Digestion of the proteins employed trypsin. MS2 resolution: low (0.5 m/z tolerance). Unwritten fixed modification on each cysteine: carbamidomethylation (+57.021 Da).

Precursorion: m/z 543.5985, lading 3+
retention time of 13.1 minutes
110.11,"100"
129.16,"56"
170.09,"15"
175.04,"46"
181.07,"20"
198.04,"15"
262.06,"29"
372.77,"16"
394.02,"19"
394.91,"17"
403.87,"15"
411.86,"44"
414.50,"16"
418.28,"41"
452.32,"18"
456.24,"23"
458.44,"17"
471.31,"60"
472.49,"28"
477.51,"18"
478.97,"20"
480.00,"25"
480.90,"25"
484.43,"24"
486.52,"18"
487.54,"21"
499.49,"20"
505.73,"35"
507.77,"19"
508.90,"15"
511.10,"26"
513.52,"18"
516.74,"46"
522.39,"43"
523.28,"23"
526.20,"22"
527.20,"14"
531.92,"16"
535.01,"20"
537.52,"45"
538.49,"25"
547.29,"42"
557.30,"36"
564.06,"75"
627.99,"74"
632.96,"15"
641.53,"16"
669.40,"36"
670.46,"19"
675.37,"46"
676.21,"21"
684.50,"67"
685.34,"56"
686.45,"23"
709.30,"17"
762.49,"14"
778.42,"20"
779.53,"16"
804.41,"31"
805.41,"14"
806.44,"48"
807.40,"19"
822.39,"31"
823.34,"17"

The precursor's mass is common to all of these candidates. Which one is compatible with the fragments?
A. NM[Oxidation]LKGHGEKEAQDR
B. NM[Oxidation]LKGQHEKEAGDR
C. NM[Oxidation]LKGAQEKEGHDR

B fits best. How many b and y ions does each candidate match? 8 for A, 14 for B and 10 for C.

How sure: almost certain, 99%
Fragment assignments: 110.11 imm H, 564.06 y10²⁺, 627.99 y11²⁺, 684.50 y12²⁺, 471.31 y8²⁺, 675.37 y6, 175.04 y1, 547.29 y5, 418.28 y4, 505.73 y13³⁺, 804.41 y7, 262.06 b2, 676.21 y6 13C, 632.96 b11-H2O²⁺, 805.41 y7 13C